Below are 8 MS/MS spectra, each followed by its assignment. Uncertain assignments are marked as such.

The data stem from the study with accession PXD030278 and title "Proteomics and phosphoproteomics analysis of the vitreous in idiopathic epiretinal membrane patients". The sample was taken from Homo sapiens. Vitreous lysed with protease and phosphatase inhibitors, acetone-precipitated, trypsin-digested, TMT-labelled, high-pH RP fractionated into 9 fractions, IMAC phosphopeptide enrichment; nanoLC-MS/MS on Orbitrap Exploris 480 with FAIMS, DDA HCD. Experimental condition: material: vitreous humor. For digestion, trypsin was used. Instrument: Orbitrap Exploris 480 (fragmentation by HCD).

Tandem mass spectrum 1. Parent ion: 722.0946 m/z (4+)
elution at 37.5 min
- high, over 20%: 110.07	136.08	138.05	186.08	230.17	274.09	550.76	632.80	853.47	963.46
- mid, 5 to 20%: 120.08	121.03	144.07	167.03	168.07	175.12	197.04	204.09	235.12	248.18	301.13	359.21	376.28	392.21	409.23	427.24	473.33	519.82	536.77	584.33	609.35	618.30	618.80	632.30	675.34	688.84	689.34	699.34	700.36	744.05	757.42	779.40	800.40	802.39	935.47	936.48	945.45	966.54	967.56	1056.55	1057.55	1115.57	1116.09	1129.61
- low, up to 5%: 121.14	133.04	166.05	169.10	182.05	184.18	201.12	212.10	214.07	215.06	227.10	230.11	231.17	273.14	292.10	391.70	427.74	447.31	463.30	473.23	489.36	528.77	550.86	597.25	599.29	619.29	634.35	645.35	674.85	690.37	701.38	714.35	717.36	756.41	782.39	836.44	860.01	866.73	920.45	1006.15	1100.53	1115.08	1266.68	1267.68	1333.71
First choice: [+229.1629]-EPQDTYHYLPFSLPHR with O-linked sugar of composition HexNAc1Hex1NeuAc1 (+656.228 Da) (unlocalised)
Certainty: 90%
Lower-ranked matches: none
Measured neutral mass: 2884.349 Da
Labelled peaks:
* 110.07 = immonium H
* 120.08 = immonium F
* 136.08 = immonium Y
* 138.05 = HexNAc fragment oxonium
* 144.07 = HexNAc fragment oxonium
* 168.07 = HexNAc-2H2O oxonium
* 175.12 = y1
* 186.08 = HexNAc-H2O oxonium
* 201.12 = internal-SL
* 204.09 = HexNAc oxonium
* 230.17 = intact tag
* 231.17 = intact tag M+1
* 235.12 = internal-PH
* 273.14 = internal-YH-CO
* 274.09 = NeuAc-H2O oxonium
* 292.10 = NeuAc oxonium
* 301.13 = internal-YH
* 359.21 = b1
* 392.21 = y3-NH3
* 409.23 = y3
* 427.24 = y7++
* 550.76 = b7++
* 584.33 = b3
* 609.35 = y5
* 632.30 = b8++
* 632.80 = b8++ M+1
* 688.84 = b9++
* 689.34 = b9++ M+1
* 699.34 = b4
* 756.41 = y6
* 782.39 = b5-H2O
* 800.40 = b5
* 802.39 = b11-NH3++
* 836.44 = y7-NH3
* 853.47 = y7
* 935.47 = a6
* 945.45 = b6-H2O
* 963.46 = b6
* 966.54 = y8
* 1100.53 = b7
* 1115.08 = Y0++
* 1129.61 = y9
* 1266.68 = y10
* 1267.68 = y10 M+1

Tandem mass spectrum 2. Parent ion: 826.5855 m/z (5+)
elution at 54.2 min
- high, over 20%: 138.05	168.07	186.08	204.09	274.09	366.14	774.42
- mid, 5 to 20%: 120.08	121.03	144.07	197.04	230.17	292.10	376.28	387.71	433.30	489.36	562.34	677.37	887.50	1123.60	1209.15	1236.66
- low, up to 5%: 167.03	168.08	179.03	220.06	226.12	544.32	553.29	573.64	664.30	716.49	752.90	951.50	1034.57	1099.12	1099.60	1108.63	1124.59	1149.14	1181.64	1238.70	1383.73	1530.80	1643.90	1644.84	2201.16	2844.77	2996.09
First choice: no confident match
Measured neutral mass: 4127.891 Da

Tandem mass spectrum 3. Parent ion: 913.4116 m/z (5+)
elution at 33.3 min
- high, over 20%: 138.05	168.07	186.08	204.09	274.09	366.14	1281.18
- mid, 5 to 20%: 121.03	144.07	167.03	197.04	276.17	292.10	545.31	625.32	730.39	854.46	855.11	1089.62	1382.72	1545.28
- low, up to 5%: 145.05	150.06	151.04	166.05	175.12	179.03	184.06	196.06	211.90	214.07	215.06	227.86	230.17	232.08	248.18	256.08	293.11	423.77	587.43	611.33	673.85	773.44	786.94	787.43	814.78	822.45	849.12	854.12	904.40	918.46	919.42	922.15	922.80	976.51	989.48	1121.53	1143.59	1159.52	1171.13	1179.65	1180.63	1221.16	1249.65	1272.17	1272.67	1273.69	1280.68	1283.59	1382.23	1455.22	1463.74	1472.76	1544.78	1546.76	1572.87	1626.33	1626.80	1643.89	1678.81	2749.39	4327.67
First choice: [+229.1629]-K[+229.1629]VC[+57.0215]QDC[+57.0215]PLLAPLN[+2204.7724]DTR
Certainty: 90%
Lower-ranked matches: none
Formula: C179[13C]8H310N32[15N]2O91S2
Calculated mass: 4562.0326 Da
Cleavages seen: 10 of 15
Taxon: Homo sapiens
Measured neutral mass: 4562.022 Da
Labelled peaks:
* 138.05 = HexNAc fragment oxonium
* 144.07 = HexNAc fragment oxonium
* 168.07 = HexNAc-2H2O oxonium
* 175.12 = y1
* 186.08 = HexNAc-H2O oxonium
* 204.09 = HexNAc oxonium
* 230.17 = intact tag
* 274.09 = NeuAc-H2O oxonium
* 276.17 = y2
* 292.10 = NeuAc oxonium
* 366.14 = HexHexNAc oxonium
* 423.77 = b3++
* 545.31 = b5++
* 587.43 = b1
* 625.32 = b6++
* 673.85 = b7++
* 730.39 = b8++
* 786.94 = b9++
* 787.43 = b9++ M+1
* 822.45 = b10++
* 854.46 = Y1+++
* 922.15 = Y2+++
* 1089.62 = b5
* 1179.65 = Y0++
* 1249.65 = b6
* 1281.18 = Y1++
* 1382.72 = Y2++
* 1463.74 = Y3++
* 1544.78 = Y4++
* 1545.28 = Y4++ M+1
* 1572.87 = b9
* 1643.89 = b10

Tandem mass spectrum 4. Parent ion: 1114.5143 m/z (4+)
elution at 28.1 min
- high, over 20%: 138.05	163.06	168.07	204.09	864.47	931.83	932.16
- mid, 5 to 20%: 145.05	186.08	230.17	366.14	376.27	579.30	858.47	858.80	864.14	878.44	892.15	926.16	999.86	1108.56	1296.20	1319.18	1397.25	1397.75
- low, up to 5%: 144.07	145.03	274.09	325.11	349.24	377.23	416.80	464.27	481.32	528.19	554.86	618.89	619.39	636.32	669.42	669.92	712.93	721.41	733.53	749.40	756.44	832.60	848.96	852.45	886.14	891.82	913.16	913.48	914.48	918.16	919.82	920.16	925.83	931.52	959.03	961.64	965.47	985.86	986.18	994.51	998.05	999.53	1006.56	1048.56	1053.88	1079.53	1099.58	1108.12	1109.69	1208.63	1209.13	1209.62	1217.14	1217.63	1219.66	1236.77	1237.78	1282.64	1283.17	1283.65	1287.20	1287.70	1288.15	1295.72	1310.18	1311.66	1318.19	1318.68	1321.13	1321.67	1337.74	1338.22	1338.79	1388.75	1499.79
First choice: [+229.1629]-FSDGLESN[+1864.6342]SSTQFEVK[+229.1629]K[+229.1629]
Certainty: 90%
Lower-ranked matches: none
Formula: C176[13C]12H303N26[15N]3O92
Calculated mass: 4454.0236 Da
Cleavages seen: 15 of 16
Measured neutral mass: 4454.028 Da
Labelled peaks:
* 138.05 = HexNAc fragment oxonium
* 144.07 = HexNAc fragment oxonium
* 168.07 = HexNAc-2H2O oxonium
* 186.08 = HexNAc-H2O oxonium
* 204.09 = HexNAc oxonium
* 230.17 = intact tag
* 349.24 = a1
* 366.14 = HexHexNAc oxonium
* 376.27 = y1
* 416.80 = y3++
* 464.27 = b2
* 481.32 = y4++
* 528.19 = Hex2HexNAc oxonium
* 554.86 = y5++
* 579.30 = b3
* 618.89 = y6++
* 619.39 = y6++ M+1
* 636.32 = b4
* 669.42 = y7++
* 669.92 = y7++ M+1
* 712.93 = y8++
* 721.41 = a5
* 733.53 = y2
* 749.40 = b5
* 756.44 = y9++
* 832.60 = y3
* 864.14 = Y0+++
* 864.47 = Y0+++ M+1
* 878.44 = b6
* 931.83 = Y1+++
* 932.16 = Y1+++ M+1
* 961.64 = y4
* 965.47 = b7
* 998.05 = y14-NH3++
* 999.53 = Y2+++
* 999.86 = Y2+++ M+1
* 1006.56 = y14++
* 1079.53 = b8
* 1236.77 = y6
* 1237.78 = y6 M+1
* 1397.25 = Y1++
* 1397.75 = Y1++ M+1

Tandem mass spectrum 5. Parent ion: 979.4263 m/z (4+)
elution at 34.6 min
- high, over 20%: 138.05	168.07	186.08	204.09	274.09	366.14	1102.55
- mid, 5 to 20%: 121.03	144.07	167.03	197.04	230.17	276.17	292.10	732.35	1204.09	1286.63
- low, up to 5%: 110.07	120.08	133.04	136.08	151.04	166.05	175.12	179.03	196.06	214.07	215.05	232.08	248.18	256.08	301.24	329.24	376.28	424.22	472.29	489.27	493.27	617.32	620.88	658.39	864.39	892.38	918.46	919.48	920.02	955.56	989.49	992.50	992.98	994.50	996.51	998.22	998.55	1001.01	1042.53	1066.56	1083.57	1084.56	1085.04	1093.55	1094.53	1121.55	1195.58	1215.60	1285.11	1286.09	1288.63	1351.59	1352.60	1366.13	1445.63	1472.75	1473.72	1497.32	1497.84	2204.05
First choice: [+229.1629]-VC[+57.0215]QDC[+57.0215]PLLAPLN[+1913.6770]DTR
Certainty: 90%
Lower-ranked matches: none
Formula: C154[13C]4H261N28[15N]O80S2
Calculated mass: 3913.6793 Da
Cleavages seen: 9 of 14
Taxon: Homo sapiens
Measured neutral mass: 3913.676 Da
Labelled peaks:
* 133.04 = immonium C(cam)
* 138.05 = HexNAc fragment oxonium
* 144.07 = HexNAc fragment oxonium
* 168.07 = HexNAc-2H2O oxonium
* 175.12 = y1
* 186.08 = HexNAc-H2O oxonium
* 204.09 = HexNAc oxonium
* 230.17 = intact tag
* 274.09 = NeuAc-H2O oxonium
* 276.17 = y2
* 292.10 = NeuAc oxonium
* 301.24 = a1
* 329.24 = b1
* 366.14 = HexHexNAc oxonium
* 489.27 = b2
* 617.32 = b3
* 732.35 = b4
* 864.39 = a5
* 892.38 = b5
* 1001.01 = Y0++
* 1102.55 = Y1++
* 1204.09 = Y2++
* 1215.60 = b8
* 1285.11 = Y3++
* 1286.63 = b9
* 1366.13 = Y4++

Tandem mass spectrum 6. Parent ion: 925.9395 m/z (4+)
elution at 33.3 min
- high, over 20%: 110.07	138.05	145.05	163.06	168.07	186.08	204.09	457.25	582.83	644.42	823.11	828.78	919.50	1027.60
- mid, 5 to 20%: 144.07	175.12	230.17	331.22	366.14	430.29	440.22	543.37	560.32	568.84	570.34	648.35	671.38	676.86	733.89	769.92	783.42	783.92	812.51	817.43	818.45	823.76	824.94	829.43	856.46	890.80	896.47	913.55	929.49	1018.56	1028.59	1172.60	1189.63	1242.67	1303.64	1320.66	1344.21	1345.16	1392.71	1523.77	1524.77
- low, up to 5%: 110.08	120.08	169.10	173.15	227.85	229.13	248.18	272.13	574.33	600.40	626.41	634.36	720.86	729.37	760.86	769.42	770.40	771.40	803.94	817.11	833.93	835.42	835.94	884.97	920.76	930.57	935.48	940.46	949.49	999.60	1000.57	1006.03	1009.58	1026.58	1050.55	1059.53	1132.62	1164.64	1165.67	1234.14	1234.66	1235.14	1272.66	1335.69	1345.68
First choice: [+229.1629]-TVLTPATNHMGN[+1216.4229]VTFTIPANR
Certainty: 90%
Lower-ranked matches: none
Formula: C152[13C]4H255N32[15N]O67S
Calculated mass: 3699.7386 Da
Cleavages seen: 17 of 20
Taxon: Homo sapiens
Measured neutral mass: 3699.729 Da
Labelled peaks:
* 110.07 = immonium H
* 120.08 = immonium F
* 138.05 = HexNAc fragment oxonium
* 144.07 = HexNAc fragment oxonium
* 168.07 = HexNAc-2H2O oxonium
* 169.10 = internal-PA
* 175.12 = y1
* 186.08 = HexNAc-H2O oxonium
* 204.09 = HexNAc oxonium
* 229.13 = y4++
* 230.17 = intact tag
* 272.13 = y2-NH3
* 331.22 = b1
* 366.14 = HexHexNAc oxonium
* 430.29 = b2
* 440.22 = y4-NH3
* 457.25 = y4
* 543.37 = b3
* 570.34 = y5
* 574.33 = b9-NH3++
* 582.83 = b9++
* 626.41 = b4-H2O
* 644.42 = b4
* 648.35 = b10++
* 671.38 = y6
* 676.86 = b11++
* 720.86 = y13-NH3++
* 729.37 = y13++
* 733.89 = b12++
* 783.42 = b13++
* 783.92 = b13++ M+1
* 812.51 = b6
* 818.45 = y7
* 824.94 = b14-H2O++
* 828.78 = Y0+++
* 833.93 = b14++
* 896.47 = Y1+++
* 913.55 = b7
* 919.50 = y8
* 949.49 = b16-NH3++
* 999.60 = a8
* 1000.57 = y9-H2O
* 1006.03 = b17-NH3++
* 1009.58 = b8-H2O
* 1018.56 = y9
* 1027.60 = b8
* 1132.62 = y10
* 1164.64 = b9
* 1172.60 = y11-NH3
* 1189.63 = y11
* 1242.67 = Y0++
* 1303.64 = y12-NH3
* 1320.66 = y12
* 1335.69 = b11-NH3
* 1344.21 = Y1++

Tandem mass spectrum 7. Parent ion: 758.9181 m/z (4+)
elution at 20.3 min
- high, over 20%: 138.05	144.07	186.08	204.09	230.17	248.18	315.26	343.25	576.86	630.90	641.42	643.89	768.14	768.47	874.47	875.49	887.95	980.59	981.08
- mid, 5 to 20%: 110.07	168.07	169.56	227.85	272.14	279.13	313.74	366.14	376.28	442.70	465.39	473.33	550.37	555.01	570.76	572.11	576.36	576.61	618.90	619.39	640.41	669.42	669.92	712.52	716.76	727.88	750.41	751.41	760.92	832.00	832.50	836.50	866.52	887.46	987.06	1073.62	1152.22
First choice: [+229.1629]-IPLSPEVTHTK[+229.1629]PAPK[+229.1629] + O-linked sugar of composition HexNAc2Hex2 (+730.264 Da) (site open)
Certainty: 90%
Lower-ranked matches: none
Measured neutral mass: 3031.643 Da
Labelled peaks:
* 110.07 = immonium H
* 138.05 = HexNAc fragment oxonium
* 144.07 = HexNAc fragment oxonium
* 168.07 = HexNAc-2H2O oxonium
* 186.08 = HexNAc-H2O oxonium
* 204.09 = HexNAc oxonium
* 230.17 = intact tag
* 315.26 = a1
* 343.25 = b1
* 366.14 = HexHexNAc oxonium
* 376.28 = y1
* 473.33 = y2
* 550.37 = y6++
* 555.01 = y11+++
* 576.36 = Y0++++
* 576.61 = Y0++++ M+1
* 576.86 = Y0++++ M+2
* 618.90 = y7++
* 640.41 = b4
* 641.42 = y4
* 669.42 = y8++
* 768.14 = Y0+++
* 832.00 = y11++
* 832.50 = y11++ M+1
* 866.52 = b6
* 980.59 = y14++
* 981.08 = y14++ M+1

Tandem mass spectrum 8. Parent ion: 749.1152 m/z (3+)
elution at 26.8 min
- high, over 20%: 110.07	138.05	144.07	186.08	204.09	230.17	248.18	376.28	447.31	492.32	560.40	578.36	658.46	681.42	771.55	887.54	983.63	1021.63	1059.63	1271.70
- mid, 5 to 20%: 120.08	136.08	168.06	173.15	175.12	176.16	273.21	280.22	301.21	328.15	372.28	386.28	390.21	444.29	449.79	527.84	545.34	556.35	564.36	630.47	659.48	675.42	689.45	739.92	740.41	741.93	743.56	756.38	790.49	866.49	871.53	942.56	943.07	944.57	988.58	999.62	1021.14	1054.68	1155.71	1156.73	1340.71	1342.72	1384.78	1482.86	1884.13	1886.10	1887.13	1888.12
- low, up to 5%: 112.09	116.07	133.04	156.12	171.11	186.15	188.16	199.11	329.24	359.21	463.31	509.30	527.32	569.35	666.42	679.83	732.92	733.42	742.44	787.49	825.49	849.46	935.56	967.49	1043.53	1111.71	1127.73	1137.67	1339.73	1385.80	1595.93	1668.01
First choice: [+229.1629]-AK[+229.1629]LPDATPTELAK[+229.1629] and O-linked sugar of composition HexNAc1 (+203.079 Da), position not fixed by the fragments
Certainty: 90%
Lower-ranked matches: none
Measured neutral mass: 2244.324 Da
Labelled peaks:
* 138.05 = HexNAc fragment oxonium
* 144.07 = HexNAc fragment oxonium
* 168.06 = HexNAc-2H2O oxonium
* 171.11 = internal-TP-CO
* 186.08 = HexNAc-H2O oxonium
* 199.11 = internal-TP
* 204.09 = HexNAc oxonium
* 230.17 = intact tag
* 273.21 = a1
* 301.21 = b1
* 328.15 = internal-PTE
* 376.28 = y1
* 386.28 = b3++
* 447.31 = y2
* 492.32 = b5++
* 527.84 = b6++
* 560.40 = y3
* 569.35 = b7-H2O++
* 578.36 = b7++
* 630.47 = a2
* 658.46 = b2
* 681.42 = Y0+++
* 732.92 = b10-H2O++
* 733.42 = b10-NH3++
* 741.93 = b10++
* 743.56 = a3
* 771.55 = b3
* 790.49 = y5
* 871.53 = y12++
* 887.54 = y6
* 983.63 = b5
* 988.58 = y7
* 1021.63 = Y0++
* 1054.68 = b6
* 1059.63 = y8
* 1155.71 = b7
* 1271.70 = y10
* 1384.78 = y11
* 1482.86 = b10
* 1595.93 = b11